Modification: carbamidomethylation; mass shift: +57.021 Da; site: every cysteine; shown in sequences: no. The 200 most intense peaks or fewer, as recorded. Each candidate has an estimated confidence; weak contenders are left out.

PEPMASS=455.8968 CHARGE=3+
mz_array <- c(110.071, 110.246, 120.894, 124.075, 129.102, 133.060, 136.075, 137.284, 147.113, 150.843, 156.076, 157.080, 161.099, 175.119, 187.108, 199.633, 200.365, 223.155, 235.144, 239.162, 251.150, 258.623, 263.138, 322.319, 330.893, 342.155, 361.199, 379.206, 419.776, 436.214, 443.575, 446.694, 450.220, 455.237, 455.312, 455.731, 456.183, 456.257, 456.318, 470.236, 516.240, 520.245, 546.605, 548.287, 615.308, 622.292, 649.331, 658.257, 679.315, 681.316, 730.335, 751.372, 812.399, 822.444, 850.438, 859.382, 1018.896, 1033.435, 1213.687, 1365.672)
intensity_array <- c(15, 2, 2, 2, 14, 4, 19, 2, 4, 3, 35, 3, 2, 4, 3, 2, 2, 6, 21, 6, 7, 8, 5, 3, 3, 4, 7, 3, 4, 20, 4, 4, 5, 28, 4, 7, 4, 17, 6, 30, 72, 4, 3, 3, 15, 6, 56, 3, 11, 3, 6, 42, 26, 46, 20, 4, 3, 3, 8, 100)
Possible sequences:
  HIQKEDVPS[Formyl]ER | 85%
Formula: C57H92N18O21
Calculated mass: 1364.6684 Da
Mass error: +0.1 ppm
Explained intensity: 48%
Bonds covered: 7 of 10
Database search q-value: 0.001
Organism: Bos taurus
Order taken from the database: H1-I2, P8-E10
Matched peaks: {"110.07": "H immonium", "175.12": "y1", "223.16": "a2", "251.15": "b2", "258.62": "y4(2+)", "361.20": "b3-H2O", "379.21": "b3", "450.22": "prec-NH3(3+)", "516.24": "y4", "615.31": "y5", "730.34": "y6", "751.37": "b6", "822.44": "a7", "850.44": "b7", "859.38": "y7", "1365.67": "prec"}

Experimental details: The sample was obtained from Mus musculus. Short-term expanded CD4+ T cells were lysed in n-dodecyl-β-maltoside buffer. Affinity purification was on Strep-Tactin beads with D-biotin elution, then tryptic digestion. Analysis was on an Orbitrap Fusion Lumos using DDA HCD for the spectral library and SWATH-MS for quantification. Experimental condition: material: CD4+ effector T cells; extract: Strep-Tactin affinity purification of PD-1 complexes. Protein cleavage by trypsin. The mass spectrometer used for acquisition was Orbitrap Fusion Lumos. Multiply charged fragments may be listed at their singly charged m/z, since the data were charge-deconvoluted.